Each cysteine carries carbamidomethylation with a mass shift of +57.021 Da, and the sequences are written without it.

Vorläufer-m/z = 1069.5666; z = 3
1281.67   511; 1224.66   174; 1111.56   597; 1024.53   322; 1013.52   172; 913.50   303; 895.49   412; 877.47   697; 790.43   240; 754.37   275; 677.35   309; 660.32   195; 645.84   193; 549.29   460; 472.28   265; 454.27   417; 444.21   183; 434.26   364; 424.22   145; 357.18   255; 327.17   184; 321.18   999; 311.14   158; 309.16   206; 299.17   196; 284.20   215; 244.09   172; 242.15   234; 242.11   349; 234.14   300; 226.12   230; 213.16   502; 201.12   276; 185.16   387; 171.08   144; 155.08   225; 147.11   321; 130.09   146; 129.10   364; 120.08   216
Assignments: 147.11 (y1); 234.14 (y2); 321.18 (y3); 434.26 (y4); 549.29 (y5); 677.35 (y6); 790.43 (y7); 877.47 (y8); 1024.53 (y9); 1111.56 (y10); 1281.67 (y12); 213.16 (b2); 284.20 (b3); 472.28 (b5); 913.50 (b10); 129.10 (y1-H2O); 130.09 (y1-NH3); 660.32 (y6-NH3); 454.27 (b5-H2O); 895.49 (b10-H2O); 185.16 (a2); 155.08 (internal-PG); 201.12 (internal-SL); 226.12 (internal-PGA); 242.11 (internal-SPG); 242.15 (internal-LQ); 244.09 (internal-QD); 299.17 (internal-LQG); 327.17 (internal-PGAT); 357.18 (internal-LQD); 444.21 (internal-SLQD); 120.08 (imm(F))
Assignment: LVATSPGSSLPGATSASSLLQGLSFSLQDISSK (almost certain)
Mods: none; Formula: C139H232N36O50; Monoisotopic mass: 3205.6718 Da; Error: +1.9 ppm; Intensity explained: 88%; Cleavages seen: 15 of 32; From protein: KAT8 regulatory NSL complex subunit 3 (KANSL3, Q9P2N6); Position in protein: 732-764; Protein's organism: Homo sapiens; Stretches of unproven order: L1-V2, T4-S5, P6-L10, P11-Q21, G22-L23

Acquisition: organism=Homo sapiens. Experimental condition: material: peripheral blood mononuclear cells; treatment: inflammatory stimulation plus dexamethasone; extract: nuclear proteins; method: Q Exactive LC-MS/MS. Enzymatic digestion was performed using trypsin. Fragmentation mode: HCD.